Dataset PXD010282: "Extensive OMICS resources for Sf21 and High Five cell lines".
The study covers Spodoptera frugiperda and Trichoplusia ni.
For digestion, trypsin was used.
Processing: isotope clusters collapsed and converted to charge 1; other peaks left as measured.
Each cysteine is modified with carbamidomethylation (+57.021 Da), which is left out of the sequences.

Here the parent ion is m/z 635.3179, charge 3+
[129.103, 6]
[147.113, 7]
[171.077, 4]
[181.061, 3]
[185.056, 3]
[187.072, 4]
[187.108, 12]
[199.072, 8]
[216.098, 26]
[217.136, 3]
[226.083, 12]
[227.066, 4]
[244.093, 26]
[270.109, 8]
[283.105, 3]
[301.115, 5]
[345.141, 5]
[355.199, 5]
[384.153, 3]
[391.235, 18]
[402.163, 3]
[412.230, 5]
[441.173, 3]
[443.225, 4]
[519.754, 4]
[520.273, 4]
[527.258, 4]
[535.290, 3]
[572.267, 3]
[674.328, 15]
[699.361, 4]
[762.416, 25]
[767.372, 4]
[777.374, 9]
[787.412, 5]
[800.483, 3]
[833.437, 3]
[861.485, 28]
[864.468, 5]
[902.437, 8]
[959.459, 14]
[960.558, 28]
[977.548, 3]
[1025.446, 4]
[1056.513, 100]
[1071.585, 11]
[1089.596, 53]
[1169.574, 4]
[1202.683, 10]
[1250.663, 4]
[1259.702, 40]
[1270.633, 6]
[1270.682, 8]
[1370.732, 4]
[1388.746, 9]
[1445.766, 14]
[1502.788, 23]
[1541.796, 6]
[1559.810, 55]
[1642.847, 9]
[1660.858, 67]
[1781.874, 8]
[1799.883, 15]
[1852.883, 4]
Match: NETGGGEGIEVVKNEPFK - 99%
Molecular formula: C82H130N22O30; Precursor mass error: -0.2 ppm; Share of listed intensity explained: 64%; Cleavages seen: 15 of 17; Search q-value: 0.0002; Protein match: Phosphatidylinositol transfer protein alpha isoform (LOC113494437, A0A7E5VJR5); Location: 31-48; Organism: Trichoplusia ni; Observed mass: 1902.932 Da; Residues the ladder does not order: N1-E2, P16-F17
Annotation: y1-H2O = 129.103, y1 = 147.113, internal-GE = 187.072, a2 = 216.098, b2-H2O = 226.083, b2-NH3 = 227.066, b2 = 244.093, internal-GGGE = 301.115, b3 = 345.141, b4-H2O = 384.153, y3 = 391.235, b4 = 402.163, b5-H2O = 441.173, y4 = 520.273, y6 = 762.416, y7 = 861.485, y8 = 960.558, y9-H2O = 1071.585, y9 = 1089.596, y10 = 1202.683, y11 = 1259.702, b13 = 1270.633, y12-H2O = 1370.732, y12 = 1388.746, y13 = 1445.766, y14 = 1502.788, y15-H2O = 1541.796, y15 = 1559.810, y16-H2O = 1642.847, y16 = 1660.858